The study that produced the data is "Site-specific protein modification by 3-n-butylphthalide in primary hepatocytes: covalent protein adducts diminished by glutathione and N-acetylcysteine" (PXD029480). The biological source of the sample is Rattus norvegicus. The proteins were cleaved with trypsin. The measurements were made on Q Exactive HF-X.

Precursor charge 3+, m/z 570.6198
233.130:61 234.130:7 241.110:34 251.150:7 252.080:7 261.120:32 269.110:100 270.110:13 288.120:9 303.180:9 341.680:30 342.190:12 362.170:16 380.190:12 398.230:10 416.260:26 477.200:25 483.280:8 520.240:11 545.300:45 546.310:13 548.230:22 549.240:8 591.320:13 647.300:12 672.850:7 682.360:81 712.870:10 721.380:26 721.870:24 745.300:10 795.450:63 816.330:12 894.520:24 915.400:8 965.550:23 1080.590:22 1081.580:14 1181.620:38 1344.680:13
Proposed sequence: HMPYTDAVLHEIQR (prob. 99%)
Modified residues: none; Molecular formula: C75H116N22O22S; Calculated mass: 1708.8355 Da; Explained intensity: 77%; Precursor neutral mass: 1708.838 Da; Peptide ends: one end was not made by the enzyme; Order not shown by the fragments: H1-M2, Q13-R14
Peak annotations: a2 at 241.110, int(LH) at 251.150, b2 at 269.110, int(TDA-H2O) at 270.110, int(TDA) at 288.120, y2 at 303.180, y5 2+ at 341.680, int(PYT) at 362.170, int(LHE) at 380.190, y6 2+ at 398.230, y3 at 416.260, int(PYTD) at 477.200, y8 2+ at 483.280, y4 at 545.300, y10 2+ at 591.320, int(PYTDAV) at 647.300, y11 2+ at 672.850, y5 at 682.360, y12-NH3 2+ at 712.870, y12 2+ at 721.380, b6 at 745.300, y6 at 795.450, b7 at 816.330, y7 at 894.520, b8 at 915.400, y8 at 965.550, y9 at 1080.590, y10 at 1181.620, y11 at 1344.680